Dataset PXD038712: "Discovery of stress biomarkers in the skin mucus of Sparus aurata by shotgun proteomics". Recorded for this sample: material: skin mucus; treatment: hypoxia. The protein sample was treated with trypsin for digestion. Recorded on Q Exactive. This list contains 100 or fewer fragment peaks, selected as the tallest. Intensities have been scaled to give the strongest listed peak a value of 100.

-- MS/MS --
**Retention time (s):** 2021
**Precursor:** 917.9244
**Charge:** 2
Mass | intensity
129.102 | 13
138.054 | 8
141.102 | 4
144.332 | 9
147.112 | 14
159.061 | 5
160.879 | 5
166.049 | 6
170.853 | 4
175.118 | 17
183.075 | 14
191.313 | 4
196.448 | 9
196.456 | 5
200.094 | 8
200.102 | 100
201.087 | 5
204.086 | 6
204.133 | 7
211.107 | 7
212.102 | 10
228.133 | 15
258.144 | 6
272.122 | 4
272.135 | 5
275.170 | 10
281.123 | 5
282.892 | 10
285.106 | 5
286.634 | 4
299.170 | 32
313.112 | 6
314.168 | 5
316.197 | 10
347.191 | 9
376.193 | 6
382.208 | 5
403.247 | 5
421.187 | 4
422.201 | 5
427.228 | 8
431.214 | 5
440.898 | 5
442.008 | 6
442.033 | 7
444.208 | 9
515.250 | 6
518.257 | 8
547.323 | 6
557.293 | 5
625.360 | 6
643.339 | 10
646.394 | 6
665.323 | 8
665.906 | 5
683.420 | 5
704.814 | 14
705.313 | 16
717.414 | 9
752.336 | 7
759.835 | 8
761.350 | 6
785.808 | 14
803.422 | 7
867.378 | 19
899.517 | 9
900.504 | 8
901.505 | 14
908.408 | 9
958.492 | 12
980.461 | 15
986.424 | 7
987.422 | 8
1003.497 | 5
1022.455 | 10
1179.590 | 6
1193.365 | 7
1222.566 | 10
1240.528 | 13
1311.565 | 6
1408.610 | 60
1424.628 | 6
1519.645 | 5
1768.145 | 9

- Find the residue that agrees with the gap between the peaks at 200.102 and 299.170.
  The gap is 99.068, which matches valine (V), residue mass 99.068.

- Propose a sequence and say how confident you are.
  #1 AQVQPASMNTQNSMAEK	99%

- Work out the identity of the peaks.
  y1-H2O 129.102, y1 147.112, b2-NH3 183.075, b2 200.102, y2-H2O 258.144, b3 299.170, y3 347.191, b4 427.228, b7-NH3 665.323, y13^2+ 704.814, y13^2+ iso1 705.313, y14-H2O^2+ 759.835, y8 908.408, y9 1022.455, y11 1240.528, y12 1311.565, y13 1408.610, y14-NH3 1519.645

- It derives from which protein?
  Septin 12 (septin12, A0A671VQX8), residues 570 to 586.

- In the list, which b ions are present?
  b2, b3 and b4.

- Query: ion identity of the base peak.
  m/z 200.102 is b2: the first 2 residues (AQ), charge 1+.